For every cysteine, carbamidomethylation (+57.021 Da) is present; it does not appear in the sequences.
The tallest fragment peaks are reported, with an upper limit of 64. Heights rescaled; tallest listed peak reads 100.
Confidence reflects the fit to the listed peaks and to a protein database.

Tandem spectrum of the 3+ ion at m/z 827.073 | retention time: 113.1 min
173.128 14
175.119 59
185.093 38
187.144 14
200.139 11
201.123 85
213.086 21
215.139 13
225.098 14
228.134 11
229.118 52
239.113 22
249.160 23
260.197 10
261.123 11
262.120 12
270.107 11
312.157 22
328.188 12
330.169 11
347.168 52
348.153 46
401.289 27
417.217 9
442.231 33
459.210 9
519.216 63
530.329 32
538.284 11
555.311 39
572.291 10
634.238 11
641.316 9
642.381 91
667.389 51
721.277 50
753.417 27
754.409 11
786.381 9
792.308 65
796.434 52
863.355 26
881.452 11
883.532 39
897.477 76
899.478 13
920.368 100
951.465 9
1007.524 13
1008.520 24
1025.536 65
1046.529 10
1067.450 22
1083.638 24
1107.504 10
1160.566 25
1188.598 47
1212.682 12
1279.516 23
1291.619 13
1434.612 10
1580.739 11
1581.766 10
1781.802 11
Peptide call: SPYLTHSIFNMYQTEHELLR
Assignment confidence: 99%
Modified residues: none
Formula: C112H167N29O33S
Share of listed intensity explained: 35%
Bonds covered: 14 of 19
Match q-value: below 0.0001
Source protein: Glycine cleavage system P protein (LOC100777528, I1MXB1)
Location: 554-573
Observed mass: 2478.197 Da
Order not shown by the fragments: S1-P2, L4-S7
Labelled peaks: 175.119 (y1), 401.289 (y3), 530.329 (y4), 667.389 (y5), 796.434 (y6), 897.477 (y7), 1025.536 (y8), 1188.598 (y9), 1580.739 (y12), 185.093 (b2), 348.153 (b3), 786.381 (b7), 899.478 (b8), 1046.529 (b9), 1160.566 (b10), 1291.619 (b11), 1007.524 (y8-18), 1008.520 (y8-17), 881.452 (b8-18)
Probable co-eluting peptide: DLVNILYAENGPDFGAASDGDGDR [z=3] - 229.118 (b2), 328.188 (b3), 347.168 (y3), 442.231 (b4), 519.216 (y5), 555.311 (b5), 634.238 (y6), 721.277 (y7), 792.308 (y8), 920.368 (y10), 1279.516 (y13)

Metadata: The specimen is from Glycine max. Experimental condition: material: leaf; setting: growth chamber, vermiculite; time: 28 days after planting. Proteolysis was carried out with trypsin. Data were collected on Q Exactive HF.